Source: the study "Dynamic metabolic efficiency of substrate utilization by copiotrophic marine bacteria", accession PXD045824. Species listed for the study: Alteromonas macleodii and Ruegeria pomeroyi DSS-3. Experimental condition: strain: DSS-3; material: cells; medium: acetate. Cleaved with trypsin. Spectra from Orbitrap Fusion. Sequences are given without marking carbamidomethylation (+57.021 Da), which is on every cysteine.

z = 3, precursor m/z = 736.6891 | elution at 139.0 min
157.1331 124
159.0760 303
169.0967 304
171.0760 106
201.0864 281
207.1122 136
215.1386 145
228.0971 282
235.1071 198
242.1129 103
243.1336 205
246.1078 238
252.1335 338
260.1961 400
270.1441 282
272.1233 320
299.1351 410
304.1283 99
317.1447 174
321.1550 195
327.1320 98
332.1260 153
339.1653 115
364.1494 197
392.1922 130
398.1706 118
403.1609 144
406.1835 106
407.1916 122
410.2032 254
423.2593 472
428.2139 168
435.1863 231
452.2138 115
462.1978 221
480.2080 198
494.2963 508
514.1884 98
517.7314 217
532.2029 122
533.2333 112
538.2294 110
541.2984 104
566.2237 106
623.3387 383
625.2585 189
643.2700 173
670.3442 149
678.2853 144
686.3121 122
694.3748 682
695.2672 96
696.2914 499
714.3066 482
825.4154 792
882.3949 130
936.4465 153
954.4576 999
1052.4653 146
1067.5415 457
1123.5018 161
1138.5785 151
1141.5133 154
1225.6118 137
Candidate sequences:
#1 TGSAYYAPATSAIEMAEAYLK (prob. 99%)
Error: -0.1 ppm; Bonds covered: 17 of 20; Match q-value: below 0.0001; Source protein: Malate dehydrogenase (mdh, Q5LXE1); Residues: 228-248; Precursor neutral mass: 2207.045 Da; Order not shown by the fragments: T1-G2, P8-A9, L20-K21
Fragment ions: 159.08 is b2; 169.10 is internal AP; 201.09 is internal AE; 207.11 is internal AY-CO; 215.14 is internal IE-CO; 228.10 is b3-H2O; 235.11 is internal AY; 243.13 is internal IE; 246.11 is b3; 252.13 is internal PAT-H2O; 260.20 is y2; 270.14 is internal PAT; 272.12 is internal AEA; 299.14 is b4-H2O; 317.14 is b4; 327.13 is internal YY; 332.13 is internal EMA; 364.15 is internal EAY; 398.17 is internal AYY; 403.16 is internal MAEA; 423.26 is y3; 428.21 is internal PATSA; 435.19 is internal AEAY; 452.21 is a5; 462.20 is b5-H2O; 480.21 is b5; 494.30 is y4; 541.30 is internal PATSAI; 623.34 is y5; 625.26 is b6-H2O; 643.27 is b6; 686.31 is a7; 694.37 is y6; 696.29 is b7-H2O; 714.31 is b7; 825.42 is y7; 882.39 is b9; 936.45 is y8-H2O; 954.46 is y8; 1052.47 is b11-H2O; 1067.54 is y9; 1123.50 is b12-H2O; 1138.58 is y10; 1141.51 is b12; 1225.61 is y11